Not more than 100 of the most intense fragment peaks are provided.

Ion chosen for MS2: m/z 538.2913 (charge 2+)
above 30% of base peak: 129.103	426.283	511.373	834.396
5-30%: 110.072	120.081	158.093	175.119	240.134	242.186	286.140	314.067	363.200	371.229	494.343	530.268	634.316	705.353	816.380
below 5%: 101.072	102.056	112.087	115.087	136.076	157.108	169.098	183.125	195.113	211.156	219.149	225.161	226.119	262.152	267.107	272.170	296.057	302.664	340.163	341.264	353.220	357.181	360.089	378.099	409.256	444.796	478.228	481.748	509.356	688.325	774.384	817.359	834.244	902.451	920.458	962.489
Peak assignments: 102.056 = E immonium; 112.087 = R-NH3 immonium; 157.108 = y1-H2O; 158.093 = y1-NH3; 175.119 = y1; 225.161 = b2-NH3; 242.186 = b2; 262.152 = y2; 353.220 = b3-H2O; 363.200 = y3; 371.229 = b3; 478.228 = y4; 481.748 = y9^2+; 634.316 = y6; 688.325 = y7-NH3; 705.353 = y7; 816.380 = y8-H2O; 817.359 = y8-NH3; 834.396 = y8; 962.489 = y9
Sequence: LKEAGVDTSR (confident, 99%)
PTMs: none
Calculated monoisotopic mass: 1074.5669 Da
Matched intensity: 36%
From protein: Elongation factor 3 (NCU07922, Q7S9Z6)
Protein's organism: Neurospora crassa
Observed mass: 1074.568 Da

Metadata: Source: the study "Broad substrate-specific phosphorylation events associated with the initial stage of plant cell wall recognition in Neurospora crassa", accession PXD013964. Sample from Neurospora crassa. Enzyme used for proteolysis: trypsin. Which instrument? Q Exactive.